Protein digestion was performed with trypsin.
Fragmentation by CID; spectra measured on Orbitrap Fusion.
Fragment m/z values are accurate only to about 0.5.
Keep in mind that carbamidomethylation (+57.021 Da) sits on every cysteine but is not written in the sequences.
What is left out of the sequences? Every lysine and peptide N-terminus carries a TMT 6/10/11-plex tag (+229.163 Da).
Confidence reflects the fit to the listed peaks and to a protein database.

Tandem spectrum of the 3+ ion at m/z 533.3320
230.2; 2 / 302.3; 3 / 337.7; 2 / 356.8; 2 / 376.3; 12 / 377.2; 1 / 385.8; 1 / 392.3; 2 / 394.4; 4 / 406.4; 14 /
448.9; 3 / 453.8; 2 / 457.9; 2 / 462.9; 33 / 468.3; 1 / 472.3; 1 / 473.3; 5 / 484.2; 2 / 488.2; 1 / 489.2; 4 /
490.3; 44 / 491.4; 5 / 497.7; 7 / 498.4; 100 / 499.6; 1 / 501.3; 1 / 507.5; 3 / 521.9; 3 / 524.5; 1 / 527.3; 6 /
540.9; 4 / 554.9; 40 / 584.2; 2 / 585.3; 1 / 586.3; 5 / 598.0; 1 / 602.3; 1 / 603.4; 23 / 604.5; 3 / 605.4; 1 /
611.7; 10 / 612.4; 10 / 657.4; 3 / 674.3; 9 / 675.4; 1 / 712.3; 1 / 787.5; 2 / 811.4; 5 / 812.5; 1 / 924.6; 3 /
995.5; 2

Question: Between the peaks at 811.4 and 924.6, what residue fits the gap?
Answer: A residue mass of 113.1, that of leucine or isoleucine (L/I), matches the observed gap of 113.2.

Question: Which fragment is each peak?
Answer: 376.3 (y1 +K), 490.3 (y2 +N), 603.4 (y3 +L), 302.3 (y3++), 674.3 (y4 +A), 337.7 (y4++), 787.5 (y5 +I), 394.4 (y5++), 356.8 (b4++), 811.4 (b5 +V), 406.4 (b5++), 924.6 (b6 +I), 462.9 (b6++), 498.4 (b7++ +A), 554.9 (b8++ +L), 611.7 (b9++ +N), 473.3 (y2-NH3), 657.4 (y4-NH3), 377.2 (y1 iso1), 491.4 (y2 iso1), 604.5 (y3 iso1), 675.4 (y4 iso1), 812.5 (b5 iso1)

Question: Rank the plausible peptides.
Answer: HTPFVIALNK - 0.99

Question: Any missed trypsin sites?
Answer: Missed sites: 0.

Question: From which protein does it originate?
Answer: Eukaryotic translation initiation factor 5B (PAPYR_201, A0ABQ8UV46), residues 530 to 539.

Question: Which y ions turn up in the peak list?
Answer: y1, y2, y3, y4 and y5.

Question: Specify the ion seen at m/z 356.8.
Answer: m/z 356.8, ion b4++, the first 4 residues (HTPF), charge 2+.